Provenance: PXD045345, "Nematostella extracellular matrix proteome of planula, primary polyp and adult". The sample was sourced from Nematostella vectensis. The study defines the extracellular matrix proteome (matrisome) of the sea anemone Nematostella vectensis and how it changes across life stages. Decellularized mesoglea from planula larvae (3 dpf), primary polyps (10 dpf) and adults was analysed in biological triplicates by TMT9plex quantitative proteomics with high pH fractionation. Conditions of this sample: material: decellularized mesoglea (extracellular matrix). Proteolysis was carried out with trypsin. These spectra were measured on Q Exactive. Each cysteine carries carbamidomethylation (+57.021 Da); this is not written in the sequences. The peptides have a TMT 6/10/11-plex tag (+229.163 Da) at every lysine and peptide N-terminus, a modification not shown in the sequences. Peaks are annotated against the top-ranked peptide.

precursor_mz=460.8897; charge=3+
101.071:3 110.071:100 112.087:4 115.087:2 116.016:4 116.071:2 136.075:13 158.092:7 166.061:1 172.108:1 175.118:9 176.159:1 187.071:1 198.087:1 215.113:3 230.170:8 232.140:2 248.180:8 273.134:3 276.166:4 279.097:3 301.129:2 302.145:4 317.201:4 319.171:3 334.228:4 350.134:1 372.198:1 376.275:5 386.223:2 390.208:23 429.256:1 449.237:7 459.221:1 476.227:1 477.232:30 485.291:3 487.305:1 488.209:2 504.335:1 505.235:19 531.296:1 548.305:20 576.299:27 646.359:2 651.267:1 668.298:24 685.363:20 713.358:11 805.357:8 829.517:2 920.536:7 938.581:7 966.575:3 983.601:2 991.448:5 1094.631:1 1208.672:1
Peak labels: 175.118: y1 +R, 232.140: y2 +G, 319.171: y3 +S, 390.208: y4 +A, 505.235: y5 +D, 668.298: y6 +Y, 805.357: y7 +H, 317.201: b1 +S, 477.232: b2 +C, 576.299: b3 +V, 713.358: b4 +H, 991.448: b6 +YD, 158.092: y1-NH3, 215.113: y2-NH3, 302.145: y3-NH3, 372.198: y4-H2O, 488.209: y5-NH3, 651.267: y6-NH3, 459.221: b2-H2O, 449.237: a2, 548.305: a3, 685.363: a4, 187.071: internal-DA, 273.134: internal-HY-CO, 279.097: internal-YD, 301.129: internal-HY, 350.134: internal-YDA, 110.071: imm H, 112.087: imm R-NH3, 136.075: imm Y, 230.170: whole tag
ID: SCVHYDASGR
ID confidence: 0.99
Modified residues: only the fixed ones
Molecular formula: C54[13C]4H90N17[15N]O19S
Theoretical neutral mass: 1379.6455 Da
Precursor mass error: +1.3 ppm
Explained intensity: 83%
Species: Nematostella vectensis
Precursor neutral mass: 1379.647 Da